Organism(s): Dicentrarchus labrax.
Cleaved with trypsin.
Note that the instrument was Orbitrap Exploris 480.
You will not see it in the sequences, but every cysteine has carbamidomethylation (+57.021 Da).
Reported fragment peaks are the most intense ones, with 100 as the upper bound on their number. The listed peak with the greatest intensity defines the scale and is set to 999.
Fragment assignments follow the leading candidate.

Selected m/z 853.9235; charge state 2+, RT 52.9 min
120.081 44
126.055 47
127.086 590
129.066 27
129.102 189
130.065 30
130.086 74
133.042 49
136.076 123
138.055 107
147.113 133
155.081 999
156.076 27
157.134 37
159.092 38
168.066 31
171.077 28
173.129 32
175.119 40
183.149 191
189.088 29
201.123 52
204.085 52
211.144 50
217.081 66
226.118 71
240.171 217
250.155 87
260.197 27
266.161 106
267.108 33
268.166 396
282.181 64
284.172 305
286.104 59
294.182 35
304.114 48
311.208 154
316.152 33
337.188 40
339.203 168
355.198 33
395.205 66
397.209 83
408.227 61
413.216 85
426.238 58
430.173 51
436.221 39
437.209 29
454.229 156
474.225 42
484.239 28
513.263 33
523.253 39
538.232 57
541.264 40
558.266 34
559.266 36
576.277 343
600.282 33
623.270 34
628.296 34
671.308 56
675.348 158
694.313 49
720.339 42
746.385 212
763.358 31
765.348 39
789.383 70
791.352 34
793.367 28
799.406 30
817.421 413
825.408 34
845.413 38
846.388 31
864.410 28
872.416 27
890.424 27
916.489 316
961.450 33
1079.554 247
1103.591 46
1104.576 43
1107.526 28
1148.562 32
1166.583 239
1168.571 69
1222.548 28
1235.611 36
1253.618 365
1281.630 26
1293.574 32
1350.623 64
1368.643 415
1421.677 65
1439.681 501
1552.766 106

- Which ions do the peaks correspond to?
  * 147.113 = y1+ +K
* 284.172 = y2+ +H
* 413.216 = y3+ +E
* 576.277 = y4+ +Y
* 675.348 = y5+ +V
* 746.385 = y6+ +A
* 817.421 = y7+ +A
* 916.489 = y8+ +V
* 1079.554 = y9+ +Y
* 1166.583 = y10+ +S
* 1253.618 = y11+ +S
* 397.209 = b4+
* 454.229 = b5+ +G
* 541.264 = b6+ +S
* 628.296 = b7+ +S
* 791.352 = b8+ +Y
* 890.424 = b9+ +V
* 129.102 = y1-H2O+
* 130.086 = y1-NH3+
* 266.161 = y2-H2O+
* 395.205 = y3-H2O+
* 558.266 = y4-H2O+
* 799.406 = y7-H2O+
* 1148.562 = y10-H2O+
* 1235.611 = y11-H2O+
* 436.221 = b5-H2O+
* 523.253 = b6-H2O+
* 872.416 = b9-H2O+
* 426.238 = a5+
* 513.263 = a6+
* 763.358 = a8+
* 845.413 = precursor-NH3++
* 268.166 = PVA internal
* 430.173 = YEH internal
* 136.076 = Y immonium

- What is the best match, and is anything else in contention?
  EPVAGSSYVAAVYEHK
ID confidence: 99%

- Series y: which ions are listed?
  y1, y2, y3, y4, y5, y6, y7, y8, y9, y10 and y11.